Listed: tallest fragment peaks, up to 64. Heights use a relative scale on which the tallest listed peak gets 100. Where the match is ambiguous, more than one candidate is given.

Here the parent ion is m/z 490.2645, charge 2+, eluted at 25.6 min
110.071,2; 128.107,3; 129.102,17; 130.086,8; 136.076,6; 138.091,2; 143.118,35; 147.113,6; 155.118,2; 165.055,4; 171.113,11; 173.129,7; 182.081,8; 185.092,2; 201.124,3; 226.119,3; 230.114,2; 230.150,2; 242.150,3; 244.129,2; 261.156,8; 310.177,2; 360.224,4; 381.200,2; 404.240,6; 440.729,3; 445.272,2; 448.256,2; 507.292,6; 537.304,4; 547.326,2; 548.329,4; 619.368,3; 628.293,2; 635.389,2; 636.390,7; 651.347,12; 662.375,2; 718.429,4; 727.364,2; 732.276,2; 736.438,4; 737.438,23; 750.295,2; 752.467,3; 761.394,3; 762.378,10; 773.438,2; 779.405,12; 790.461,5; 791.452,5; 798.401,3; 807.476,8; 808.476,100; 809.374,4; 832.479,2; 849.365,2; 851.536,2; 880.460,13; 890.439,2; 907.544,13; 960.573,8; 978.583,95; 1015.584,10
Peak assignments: 129.102: y1-H2O, 130.086: y1-NH3, 136.076: immonium Y, 147.113: y1, 173.129: a2, 201.124: b2, 310.177: y2, 440.729: y8²⁺, 537.304: y5, 651.347: y6, 762.378: y7-NH3, 779.405: y7, 880.460: y8
ID: VTQNGGLYK
P(correct): 99%
Also possible: none found
Modified residues: none | Calculated mass: 978.5134 Da | Error: +1.0 ppm | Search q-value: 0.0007 | Protein: Serine palmitoyltransferase 2 (SPTLC2, O15270) | Location: 48-56 | Precursor neutral mass: 978.514 Da | Order taken from the database: G5-L7
Another precursor seems to contribute: AVATKFVNK [z=2] - 171.113: b2, 242.150: b3, 261.156: y2, 360.224: y3, 507.292: y4, 635.389: y5, 736.438: y6, 807.476: y7

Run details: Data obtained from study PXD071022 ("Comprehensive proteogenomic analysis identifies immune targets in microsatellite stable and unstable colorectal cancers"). In terms of species, the sample is from Homo sapiens. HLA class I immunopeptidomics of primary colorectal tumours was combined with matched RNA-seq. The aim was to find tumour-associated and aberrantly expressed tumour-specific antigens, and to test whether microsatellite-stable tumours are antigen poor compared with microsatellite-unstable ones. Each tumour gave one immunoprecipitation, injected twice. Sample conditions: material: primary tumor tissue (colon); clinical group: colorectal adenocarcinoma; extract: HLA class I peptides (W6/32 immunoprecipitation). Digestion enzyme: none used. Tandem mass spectra were obtained on Orbitrap Ascend.